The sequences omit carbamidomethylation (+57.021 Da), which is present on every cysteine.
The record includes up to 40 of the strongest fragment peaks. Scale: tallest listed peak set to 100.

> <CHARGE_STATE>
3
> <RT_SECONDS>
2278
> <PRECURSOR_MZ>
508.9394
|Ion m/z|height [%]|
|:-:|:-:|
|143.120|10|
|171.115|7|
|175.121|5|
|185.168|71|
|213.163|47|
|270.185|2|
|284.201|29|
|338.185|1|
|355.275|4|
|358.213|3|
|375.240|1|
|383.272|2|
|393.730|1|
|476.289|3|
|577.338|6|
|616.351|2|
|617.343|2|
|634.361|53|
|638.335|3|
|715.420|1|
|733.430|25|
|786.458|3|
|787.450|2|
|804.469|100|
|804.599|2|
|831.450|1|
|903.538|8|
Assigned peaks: [(175.121, "y1"), (638.335, "y5"), (338.185, "b3")]
Peptide call: SIHYVSTVSNVYR
Assignment confidence: strong
Could also be: -
Molecular formula: C68H105N19O21 | Share of listed intensity explained: 2% | Backbone bonds with an ion: 3 of 12 | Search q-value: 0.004 | Order taken from the database: S1-H3, Y4-V8, S9-Y12

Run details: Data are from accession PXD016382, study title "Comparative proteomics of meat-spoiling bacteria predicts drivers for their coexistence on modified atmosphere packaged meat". Sample conditions: material: bacterial cells; medium: meat simulation medium; time: exponential growth phase. For digestion, trypsin was used. The peptide ions were fragmented by HCD; the mass spectrometer was Q Exactive HF-X.